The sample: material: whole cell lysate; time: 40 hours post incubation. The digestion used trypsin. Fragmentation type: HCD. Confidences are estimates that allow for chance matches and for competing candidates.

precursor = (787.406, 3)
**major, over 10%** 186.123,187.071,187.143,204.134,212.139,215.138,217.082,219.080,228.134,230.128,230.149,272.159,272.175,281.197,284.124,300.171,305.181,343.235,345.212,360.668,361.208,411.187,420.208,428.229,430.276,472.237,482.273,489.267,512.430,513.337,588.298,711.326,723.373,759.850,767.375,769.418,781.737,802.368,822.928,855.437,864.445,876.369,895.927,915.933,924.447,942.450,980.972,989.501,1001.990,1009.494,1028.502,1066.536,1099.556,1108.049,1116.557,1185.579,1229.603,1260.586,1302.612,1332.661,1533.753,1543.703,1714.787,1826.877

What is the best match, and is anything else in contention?
KTLGLGEESIFSRPEQPADTGK (confidence 99%)

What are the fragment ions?
186.123 -> y2-H2O | 204.134 -> y2 | 212.139 -> b2-H2O | 228.134 -> internal GLG | 230.149 -> b2 | 272.159 -> internal TLG | 284.124 -> internal PAD | 305.181 -> y3 | 343.235 -> b3 | 420.208 -> y4 | 513.337 -> b5 | 588.298 -> y6 | 723.373 -> y13 2+ | 781.737 -> precursor-NH3 3+ | 822.928 -> b15 2+ | 895.927 -> y16 2+ | 915.933 -> y17-NH3 2+ | 924.447 -> y17 2+ | 942.450 -> y9 | 980.972 -> y18 2+ | 1009.494 -> y19 2+ | 1108.049 -> y21-NH3 2+ | 1116.557 -> y21 2+ | 1185.579 -> y11 | 1332.661 -> y12

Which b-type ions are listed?
b2, b3, b5 and b15.

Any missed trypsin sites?
1 missed, following K1.

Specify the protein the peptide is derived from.
Aconitate hydratase B (acn, Q8KEY9), residues 350 to 371.

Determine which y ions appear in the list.
y2, y3, y4, y6, y9, y11, y12, y13, y16, y17, y18, y19 and y21.